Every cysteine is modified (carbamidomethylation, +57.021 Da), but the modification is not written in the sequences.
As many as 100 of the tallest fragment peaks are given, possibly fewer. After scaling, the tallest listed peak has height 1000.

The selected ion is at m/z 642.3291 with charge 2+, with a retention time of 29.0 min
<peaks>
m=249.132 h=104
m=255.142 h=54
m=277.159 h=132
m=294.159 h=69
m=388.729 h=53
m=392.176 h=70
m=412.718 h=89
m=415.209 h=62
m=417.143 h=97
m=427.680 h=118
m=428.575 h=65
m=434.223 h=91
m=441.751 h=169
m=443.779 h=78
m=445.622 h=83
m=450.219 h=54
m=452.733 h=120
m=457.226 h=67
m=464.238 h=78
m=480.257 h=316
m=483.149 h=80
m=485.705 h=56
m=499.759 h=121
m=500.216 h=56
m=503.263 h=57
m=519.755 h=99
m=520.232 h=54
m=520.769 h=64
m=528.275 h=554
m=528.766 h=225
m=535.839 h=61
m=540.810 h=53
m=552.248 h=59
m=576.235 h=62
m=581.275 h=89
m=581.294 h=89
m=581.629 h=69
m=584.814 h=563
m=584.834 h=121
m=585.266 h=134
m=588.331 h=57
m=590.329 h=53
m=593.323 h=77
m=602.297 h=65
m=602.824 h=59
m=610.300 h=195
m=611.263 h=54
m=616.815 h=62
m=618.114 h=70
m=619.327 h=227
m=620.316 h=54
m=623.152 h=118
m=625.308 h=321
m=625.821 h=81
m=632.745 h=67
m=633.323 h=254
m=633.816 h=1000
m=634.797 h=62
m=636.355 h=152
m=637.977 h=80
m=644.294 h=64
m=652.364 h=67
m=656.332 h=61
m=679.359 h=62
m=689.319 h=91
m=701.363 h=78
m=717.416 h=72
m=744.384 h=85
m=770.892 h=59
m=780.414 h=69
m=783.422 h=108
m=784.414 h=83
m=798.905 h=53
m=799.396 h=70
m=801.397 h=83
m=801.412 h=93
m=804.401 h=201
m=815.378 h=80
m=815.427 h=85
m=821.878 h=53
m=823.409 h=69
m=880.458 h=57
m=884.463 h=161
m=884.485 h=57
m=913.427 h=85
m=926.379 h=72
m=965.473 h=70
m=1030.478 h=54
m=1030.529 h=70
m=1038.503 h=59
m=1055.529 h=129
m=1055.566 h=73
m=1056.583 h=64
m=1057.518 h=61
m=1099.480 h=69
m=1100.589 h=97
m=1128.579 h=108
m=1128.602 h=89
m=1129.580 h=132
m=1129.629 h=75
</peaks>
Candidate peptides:
* DLGNTFRPQVH (0.99)
Molecular formula: C56H86N18O17
Neutral mass: 1282.644 Da
Termini: one end was not made by the enzyme
Stretches of unproven order: P8-Q9
Matched peaks: 255.142 (y2) | 434.223 (y7-NH3^2+) | 480.257 (y4) | 499.759 (y8^2+) | 519.755 (y9-NH3^2+) | 528.275 (y9^2+) | 584.814 (y10^2+) | 619.327 (y5-NH3) | 633.323 (p-H2O^2+) | 633.816 (p-NH3^2+) | 636.355 (y5) | 783.422 (y6) | 804.401 (b7) | 884.463 (y7) | 1038.503 (y9-NH3) | 1055.529 (y9) | 1128.579 (b10) | 1129.580 (b10 iso1)

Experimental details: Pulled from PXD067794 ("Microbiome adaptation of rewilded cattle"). Sample organism: Bos taurus. The study examines the gut microbiome of a herd of rewilded cattle foraging on forest plants, grasses and seaweeds, using metagenomics, metaproteomics and plant DNA sequencing. Faecal samples from one collection period were analysed by metaproteomics to see which forages are digested and how microbial functions look. Recorded for this sample: material: feces; setting: rewilded free-ranging herd, forest and coastal foraging; extract: microbial cell protein, in-gel tryptic digest. Digestion of the proteins employed trypsin. The experiment used timsTOF Pro as its mass spectrometer.